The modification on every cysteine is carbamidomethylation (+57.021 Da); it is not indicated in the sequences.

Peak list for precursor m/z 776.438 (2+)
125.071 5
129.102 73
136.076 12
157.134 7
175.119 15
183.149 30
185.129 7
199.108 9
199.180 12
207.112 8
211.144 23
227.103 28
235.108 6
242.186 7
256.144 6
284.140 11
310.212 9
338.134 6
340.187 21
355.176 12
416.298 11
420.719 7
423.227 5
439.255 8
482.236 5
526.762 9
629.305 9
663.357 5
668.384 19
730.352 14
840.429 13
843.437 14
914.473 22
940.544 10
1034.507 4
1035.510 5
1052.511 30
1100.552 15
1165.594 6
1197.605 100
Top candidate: LLKPWALTFSYGR (99%)
Elemental formula: C76H114N18O17 | Precursor neutral mass: 1550.861 Da | Residues whose order the peaks leave open: S10-G12
Matched peaks: 136.076 Y immonium | 175.119 y1 | 199.180 a2 | 355.176 int(PWA) | 482.236 y4 | 629.305 y5 | 663.357 y11^2 | 730.352 y6 | 843.437 y7 | 914.473 y8 | 1100.552 y9 | 1197.605 y10

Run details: The specimen is from Homo sapiens. The peptide ions were fragmented by HCD.